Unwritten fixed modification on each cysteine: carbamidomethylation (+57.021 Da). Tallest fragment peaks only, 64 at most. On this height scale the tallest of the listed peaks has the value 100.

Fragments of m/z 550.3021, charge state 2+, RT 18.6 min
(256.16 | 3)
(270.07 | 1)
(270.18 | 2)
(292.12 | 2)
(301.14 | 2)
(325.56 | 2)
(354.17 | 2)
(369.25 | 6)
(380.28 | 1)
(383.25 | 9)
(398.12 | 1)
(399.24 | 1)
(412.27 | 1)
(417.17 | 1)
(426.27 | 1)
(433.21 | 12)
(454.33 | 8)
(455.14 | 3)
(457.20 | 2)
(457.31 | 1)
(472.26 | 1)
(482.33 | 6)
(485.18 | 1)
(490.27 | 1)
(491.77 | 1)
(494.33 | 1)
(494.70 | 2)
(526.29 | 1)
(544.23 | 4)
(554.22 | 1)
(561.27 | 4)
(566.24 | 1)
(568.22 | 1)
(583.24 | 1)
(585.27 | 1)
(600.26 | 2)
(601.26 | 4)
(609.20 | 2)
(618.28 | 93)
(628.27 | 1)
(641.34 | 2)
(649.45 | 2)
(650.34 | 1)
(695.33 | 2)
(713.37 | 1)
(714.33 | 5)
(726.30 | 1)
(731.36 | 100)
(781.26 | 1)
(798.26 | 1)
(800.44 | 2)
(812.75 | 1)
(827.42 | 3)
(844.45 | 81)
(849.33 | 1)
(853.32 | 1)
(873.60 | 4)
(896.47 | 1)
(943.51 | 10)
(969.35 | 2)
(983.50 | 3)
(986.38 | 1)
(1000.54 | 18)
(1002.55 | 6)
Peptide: VGVLLGQNDGK (very strong)
PTMs: none; Calculated monoisotopic mass: 1098.6033 Da; Precursor mass error: -12.4 ppm; Backbone bonds with an ion: 8 of 10; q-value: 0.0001; Residues whose order the peaks leave open: N8-D9, G10-K11
Assigned peaks:
* 256.16 = b3+
* 301.14 = y3-H2O+
* 369.25 = b4+
* 433.21 = y4+
* 454.33 = a5+
* 472.26 = y9++
* 482.33 = b5+
* 491.77 = y10-H2O++
* 544.23 = y5-NH3+
* 561.27 = y5+
* 600.26 = y6-H2O+
* 601.26 = y6-NH3+
* 618.28 = y6+
* 713.37 = y7-H2O+
* 714.33 = y7-NH3+
* 731.36 = y7+
* 827.42 = y8-NH3+
* 844.45 = y8+
* 896.47 = b9+
* 943.51 = y9+
* 983.50 = y10-NH3+
* 1000.54 = y10+

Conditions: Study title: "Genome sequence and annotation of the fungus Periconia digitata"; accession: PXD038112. The sample comes from Periconia digitata. Recorded for this sample: strain: Y3 (CNCM I-4278); material: mycelium. Cleaved with trypsin. Measurements were performed with timsTOF Pro as the instrument.